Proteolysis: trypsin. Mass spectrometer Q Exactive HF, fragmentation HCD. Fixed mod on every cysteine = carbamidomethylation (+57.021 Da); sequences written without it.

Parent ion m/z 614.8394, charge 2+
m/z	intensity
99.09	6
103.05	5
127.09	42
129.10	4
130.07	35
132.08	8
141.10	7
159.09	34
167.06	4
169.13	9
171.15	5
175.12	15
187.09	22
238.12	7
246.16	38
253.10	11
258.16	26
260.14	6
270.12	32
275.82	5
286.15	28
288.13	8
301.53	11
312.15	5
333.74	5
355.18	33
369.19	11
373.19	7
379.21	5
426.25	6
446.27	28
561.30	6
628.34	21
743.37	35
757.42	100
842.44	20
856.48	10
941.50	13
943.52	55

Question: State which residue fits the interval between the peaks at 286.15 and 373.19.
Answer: Gap 87.04: serine (S), residue mass 87.03.

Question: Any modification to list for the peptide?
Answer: None.

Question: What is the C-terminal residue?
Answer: R = arginine.

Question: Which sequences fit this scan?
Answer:
1. VWSVPVDTAVR - firm, 99%

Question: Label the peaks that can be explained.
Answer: y1 175.12, y4 446.27, y5 561.30, y7 757.42, y7^2 379.21, y8 856.48, y9 943.52, b2 286.15, b3 373.19, b3-H2O 355.18, a2 258.16, internal-PVD 312.15, imm. W 159.09

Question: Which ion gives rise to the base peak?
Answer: The signal at m/z 757.42 corresponds to y7, namely the last 7 residues (PVDTAVR), charge 1+.

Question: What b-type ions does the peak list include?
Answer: b2 and b3.